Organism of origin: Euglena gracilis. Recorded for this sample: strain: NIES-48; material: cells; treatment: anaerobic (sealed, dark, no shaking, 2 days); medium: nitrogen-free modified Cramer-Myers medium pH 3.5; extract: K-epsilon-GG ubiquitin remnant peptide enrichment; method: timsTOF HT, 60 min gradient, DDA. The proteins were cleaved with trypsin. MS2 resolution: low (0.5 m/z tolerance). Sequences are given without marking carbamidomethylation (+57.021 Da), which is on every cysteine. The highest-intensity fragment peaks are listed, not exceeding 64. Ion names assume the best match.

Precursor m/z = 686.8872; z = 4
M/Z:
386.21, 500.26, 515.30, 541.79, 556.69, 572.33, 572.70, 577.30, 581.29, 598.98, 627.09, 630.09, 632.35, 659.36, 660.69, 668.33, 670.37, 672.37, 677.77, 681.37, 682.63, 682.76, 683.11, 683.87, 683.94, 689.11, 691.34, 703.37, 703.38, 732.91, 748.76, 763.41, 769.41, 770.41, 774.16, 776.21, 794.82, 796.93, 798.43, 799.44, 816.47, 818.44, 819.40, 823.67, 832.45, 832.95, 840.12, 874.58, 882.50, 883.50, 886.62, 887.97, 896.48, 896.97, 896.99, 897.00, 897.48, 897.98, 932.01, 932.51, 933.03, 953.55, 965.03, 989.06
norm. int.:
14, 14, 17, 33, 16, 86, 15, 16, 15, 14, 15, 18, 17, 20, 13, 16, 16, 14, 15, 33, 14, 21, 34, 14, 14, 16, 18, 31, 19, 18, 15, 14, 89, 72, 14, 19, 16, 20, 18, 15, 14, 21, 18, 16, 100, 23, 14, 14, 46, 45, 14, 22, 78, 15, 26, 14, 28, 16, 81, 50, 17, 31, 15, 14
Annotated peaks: 515.30 y5 | 572.33 y6 | 703.37 y7 | 816.47 y8 | 796.93 y14(2+) | 832.45 y15(2+) | 896.48 y16(2+) | 932.01 y17(2+) | 769.41 b8 | 882.50 b9 | 953.55 b10 | 541.79 b11(2+) | 965.03 b18(2+) | 798.43 y8-18 | 670.37 a7 | 632.35 b13-18(2+) or y11(2+) | 681.37 b7-17 or b19(3+)
Sequences that fit:
* VANRGLSAIAQAESLRYKLMGGLAVR: high
Formula: C119H206N38O34S | Monoisotopic mass: 2743.5279 Da | Precursor mass error: -3.0 ppm | Explained intensity: 44% | Backbone bonds with an ion: 9 of 25 | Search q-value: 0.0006 | Protein: 40S ribosomal protein S3 (A0A7L5NVN2)